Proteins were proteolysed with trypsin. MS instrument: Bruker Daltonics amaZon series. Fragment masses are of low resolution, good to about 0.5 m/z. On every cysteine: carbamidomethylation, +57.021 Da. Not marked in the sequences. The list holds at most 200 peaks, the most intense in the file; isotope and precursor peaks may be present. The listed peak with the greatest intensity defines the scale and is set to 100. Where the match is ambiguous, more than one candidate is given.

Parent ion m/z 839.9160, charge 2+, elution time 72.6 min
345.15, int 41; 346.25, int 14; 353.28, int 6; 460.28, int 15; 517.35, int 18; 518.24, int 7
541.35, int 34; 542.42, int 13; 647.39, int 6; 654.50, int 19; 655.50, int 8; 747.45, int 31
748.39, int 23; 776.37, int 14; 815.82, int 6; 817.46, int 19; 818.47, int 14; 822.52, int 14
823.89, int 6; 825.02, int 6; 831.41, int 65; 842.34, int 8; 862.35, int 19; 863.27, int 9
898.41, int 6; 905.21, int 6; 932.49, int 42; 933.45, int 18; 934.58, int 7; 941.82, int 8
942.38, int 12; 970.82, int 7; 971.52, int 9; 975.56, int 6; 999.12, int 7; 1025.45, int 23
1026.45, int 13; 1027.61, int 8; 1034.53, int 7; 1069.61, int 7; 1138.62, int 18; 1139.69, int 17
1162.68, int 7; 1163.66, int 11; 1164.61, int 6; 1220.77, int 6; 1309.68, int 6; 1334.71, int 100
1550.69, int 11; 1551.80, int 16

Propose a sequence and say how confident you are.
KLEAVIYDTEGDPTK (very high)

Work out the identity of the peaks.
345.15 [y_3], 353.28 [b_3-H2O], 460.28 [y_4], 517.35 [y_5], 518.24 [y_5 M+1], 541.35 [b_5], 542.42 [b_5 M+1], 654.50 [b_6], 655.50 [b_6 M+1], 747.45 [y_7], 776.37 [y_14 2+], 817.46 [b_7], 831.41 [parent-H2O 2+], 862.35 [y_8], 863.27 [y_8 M+1], 932.49 [b_8], 933.45 [b_8 M+1], 1025.45 [y_9], 1026.45 [y_9 M+1], 1138.62 [y_10], 1162.68 [b_10], 1334.71 [b_12], 1550.69 [y_14]

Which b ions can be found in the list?
b5, b6, b7, b8, b10 and b12.

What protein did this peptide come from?
Extracellular ligand-binding receptor (dsmv_0921, S7U6Z0), residues 74 to 88.